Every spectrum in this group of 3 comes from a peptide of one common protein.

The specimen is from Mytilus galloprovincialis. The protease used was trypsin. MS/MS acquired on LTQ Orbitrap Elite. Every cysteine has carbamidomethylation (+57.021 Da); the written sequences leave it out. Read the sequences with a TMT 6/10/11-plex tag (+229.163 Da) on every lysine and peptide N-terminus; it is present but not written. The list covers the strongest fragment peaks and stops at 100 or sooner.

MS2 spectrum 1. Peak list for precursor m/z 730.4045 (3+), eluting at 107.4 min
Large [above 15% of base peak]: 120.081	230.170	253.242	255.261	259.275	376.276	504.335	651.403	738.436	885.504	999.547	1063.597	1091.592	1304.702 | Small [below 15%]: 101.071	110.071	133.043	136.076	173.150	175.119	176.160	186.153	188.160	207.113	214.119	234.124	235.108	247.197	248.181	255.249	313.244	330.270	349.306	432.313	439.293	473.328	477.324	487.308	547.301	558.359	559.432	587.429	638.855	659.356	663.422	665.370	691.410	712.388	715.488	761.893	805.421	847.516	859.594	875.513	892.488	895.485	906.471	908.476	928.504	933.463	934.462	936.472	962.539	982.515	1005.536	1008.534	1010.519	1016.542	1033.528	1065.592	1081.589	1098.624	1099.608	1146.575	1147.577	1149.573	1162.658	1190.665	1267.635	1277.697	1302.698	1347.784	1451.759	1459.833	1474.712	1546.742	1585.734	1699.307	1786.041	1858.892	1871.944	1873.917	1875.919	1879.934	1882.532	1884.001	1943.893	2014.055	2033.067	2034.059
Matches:
1) KQCSEVNFSFQK: 99%
Fragment annotation: [(101.071, "immonium Q"), (120.081, "immonium F"), (133.043, "immonium C(cam)"), (230.170, "intact tag"), (376.276, "y_1"), (487.308, "y_2-NH3"), (504.335, "y_2"), (559.432, "a_1"), (587.429, "b_1"), (651.403, "y_3"), (715.488, "b_2"), (738.436, "y_4"), (847.516, "a_3"), (875.513, "b_3"), (885.504, "y_5"), (982.515, "y_6-NH3"), (999.547, "y_6"), (1063.597, "a_5"), (1081.589, "y_7-NH3"), (1091.592, "b_5"), (1098.624, "y_7"), (1162.658, "a_6"), (1190.665, "b_6"), (1304.702, "b_7"), (1451.759, "b_8"), (1474.712, "y_10")]

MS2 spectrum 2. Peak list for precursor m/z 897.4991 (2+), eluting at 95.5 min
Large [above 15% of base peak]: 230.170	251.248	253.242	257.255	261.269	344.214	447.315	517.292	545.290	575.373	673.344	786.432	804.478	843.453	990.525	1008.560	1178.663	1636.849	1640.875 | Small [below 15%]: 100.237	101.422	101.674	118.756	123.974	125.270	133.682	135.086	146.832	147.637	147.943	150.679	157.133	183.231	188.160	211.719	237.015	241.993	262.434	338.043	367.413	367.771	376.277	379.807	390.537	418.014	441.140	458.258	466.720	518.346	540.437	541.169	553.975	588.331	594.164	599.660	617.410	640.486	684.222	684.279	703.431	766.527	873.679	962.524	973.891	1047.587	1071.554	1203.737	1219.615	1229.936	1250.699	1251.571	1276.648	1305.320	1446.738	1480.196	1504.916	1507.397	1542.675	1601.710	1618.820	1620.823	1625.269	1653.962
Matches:
1) NNSAGLGFTQGAAK: 99%
Fragment annotation: [(230.170, "intact tag"), (344.214, "b_1"), (376.277, "y_1"), (447.315, "y_2"), (458.258, "b_2"), (517.292, "a_3"), (518.346, "y_3"), (545.290, "b_3"), (575.373, "y_4"), (673.344, "b_5"), (703.431, "y_5"), (786.432, "b_6"), (804.478, "y_6"), (843.453, "b_7"), (962.524, "a_8"), (990.525, "b_8"), (1008.560, "y_8"), (1178.663, "y_10"), (1219.615, "b_10"), (1276.648, "b_11")]

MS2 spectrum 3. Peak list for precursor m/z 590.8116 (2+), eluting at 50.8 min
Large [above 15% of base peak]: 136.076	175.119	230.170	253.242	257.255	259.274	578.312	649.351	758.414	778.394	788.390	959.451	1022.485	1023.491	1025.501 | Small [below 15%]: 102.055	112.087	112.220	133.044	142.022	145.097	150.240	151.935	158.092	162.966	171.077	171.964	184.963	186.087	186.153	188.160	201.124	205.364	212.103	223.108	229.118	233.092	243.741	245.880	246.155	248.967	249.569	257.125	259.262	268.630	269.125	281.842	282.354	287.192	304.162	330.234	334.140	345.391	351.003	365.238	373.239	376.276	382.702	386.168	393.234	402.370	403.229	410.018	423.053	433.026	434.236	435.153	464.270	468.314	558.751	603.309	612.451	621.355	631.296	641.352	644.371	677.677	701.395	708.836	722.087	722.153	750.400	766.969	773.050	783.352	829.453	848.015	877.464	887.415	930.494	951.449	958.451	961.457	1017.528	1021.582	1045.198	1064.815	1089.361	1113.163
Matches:
1) YANAEVER: 99%
Fragment annotation: [(102.055, "immonium E"), (112.087, "immonium R-NH3"), (136.076, "immonium Y"), (158.092, "y_1-NH3"), (175.119, "y_1"), (230.170, "intact tag"), (257.125, "int. ANA"), (304.162, "y_2"), (365.238, "a_1"), (386.168, "int. ANAE"), (393.234, "b_1"), (403.229, "y_3"), (464.270, "b_2"), (578.312, "b_3"), (603.309, "y_5"), (621.355, "a_4"), (649.351, "b_4"), (750.400, "a_5"), (778.394, "b_5"), (788.390, "y_7"), (877.464, "b_6")]

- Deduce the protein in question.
  Tektin (MGAL_10B025588, A0A8B6GPN2).

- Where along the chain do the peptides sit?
  YANAEVER (24-31), NNSAGLGFTQGAAK (193-206), KQCSEVNFSFQK (255-266).

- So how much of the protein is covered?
  Of the 402 residues in the protein, the peptides cover 34, or 8%.